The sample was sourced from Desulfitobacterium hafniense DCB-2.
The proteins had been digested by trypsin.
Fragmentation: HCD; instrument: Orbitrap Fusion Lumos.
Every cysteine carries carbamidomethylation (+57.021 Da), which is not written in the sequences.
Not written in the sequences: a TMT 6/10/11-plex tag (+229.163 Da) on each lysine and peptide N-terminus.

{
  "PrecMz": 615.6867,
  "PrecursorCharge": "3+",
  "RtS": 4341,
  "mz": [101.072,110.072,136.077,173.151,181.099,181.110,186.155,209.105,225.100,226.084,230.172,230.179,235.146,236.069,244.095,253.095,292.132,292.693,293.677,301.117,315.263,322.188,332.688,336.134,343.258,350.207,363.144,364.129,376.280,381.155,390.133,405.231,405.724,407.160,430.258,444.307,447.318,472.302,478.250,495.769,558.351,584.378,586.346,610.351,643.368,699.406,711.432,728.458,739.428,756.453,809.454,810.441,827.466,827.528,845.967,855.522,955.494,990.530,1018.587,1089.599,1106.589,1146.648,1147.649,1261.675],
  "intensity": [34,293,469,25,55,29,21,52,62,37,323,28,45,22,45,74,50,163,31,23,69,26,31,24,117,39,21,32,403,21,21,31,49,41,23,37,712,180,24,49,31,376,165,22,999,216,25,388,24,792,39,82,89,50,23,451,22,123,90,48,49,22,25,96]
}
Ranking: {"LENGIVYQDHAK": 0.99}
PTMs: only the fixed ones
Intensity explained: 93%
Cleavages seen: 11 of 11
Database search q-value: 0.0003
Source protein: 4Fe-4S ferredoxin iron-sulfur binding domain protein (Dhaf_3470, B8FQ27)
Location: 77-88
Protein's organism: Desulfitobacterium hafniense
Neutral mass: 1844.038 Da
Peak identities:
y1	376.280
y2	447.318
y3	584.378
y3++	292.693
y4	699.406
y4++	350.207
y5	827.466
y6	990.530
y6++	495.769
y7	1089.599
b1	343.258
b2	472.302
b3	586.346
b4	643.368
b5	756.453
b6	855.522
b7	1018.587
b8	1146.648
b9	1261.675
y5-H2O	809.454
y5-NH3	810.441
y5-H2O++	405.231
y5-NH3++	405.724
b5-NH3	739.428
a1	315.263
a2	444.307
a3	558.351
a5	728.458
a6	827.528
internal-HA-CO	181.110
internal-HA	209.105
internal-DH-CO	225.100
internal-EN-H2O	226.084
internal-EN	244.095
internal-DH	253.095
internal-YQ	292.132
internal-ENG	301.117
internal-QDH	381.155
internal-YQD	407.160
imm. Q	101.072
imm. H	110.072
imm. Y	136.077
intact tag	230.172
b8 13C	1147.649